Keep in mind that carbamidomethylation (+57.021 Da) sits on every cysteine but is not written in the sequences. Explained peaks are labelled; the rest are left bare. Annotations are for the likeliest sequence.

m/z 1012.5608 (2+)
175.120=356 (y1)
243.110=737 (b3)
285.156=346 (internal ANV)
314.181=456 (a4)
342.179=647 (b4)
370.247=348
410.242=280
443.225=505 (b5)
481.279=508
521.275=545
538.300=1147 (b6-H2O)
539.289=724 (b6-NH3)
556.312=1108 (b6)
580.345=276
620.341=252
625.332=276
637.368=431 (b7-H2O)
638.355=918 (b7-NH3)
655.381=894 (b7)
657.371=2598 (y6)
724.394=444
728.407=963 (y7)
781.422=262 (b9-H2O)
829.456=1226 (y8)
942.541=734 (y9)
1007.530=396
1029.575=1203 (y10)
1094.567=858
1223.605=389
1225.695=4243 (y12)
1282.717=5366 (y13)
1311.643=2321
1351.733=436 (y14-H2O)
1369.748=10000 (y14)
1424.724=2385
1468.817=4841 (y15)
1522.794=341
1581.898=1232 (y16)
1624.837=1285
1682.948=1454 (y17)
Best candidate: GANVTLVSGPVSLTAPASVQR
Chance of being right: 99%
Molecular formula: C87H150N26O29; Monoisotopic mass: 2023.1062 Da; Bonds covered: 13 of 20; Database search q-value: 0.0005; Organism: Enterobacter cloacae; Measured neutral mass: 2023.107 Da

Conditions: The sample was sourced from Enterobacter cloacae. Digest: trypsin. Acquisition instrument: Q Exactive Plus. Charge deconvolution was applied to those fragments whose charge was readable.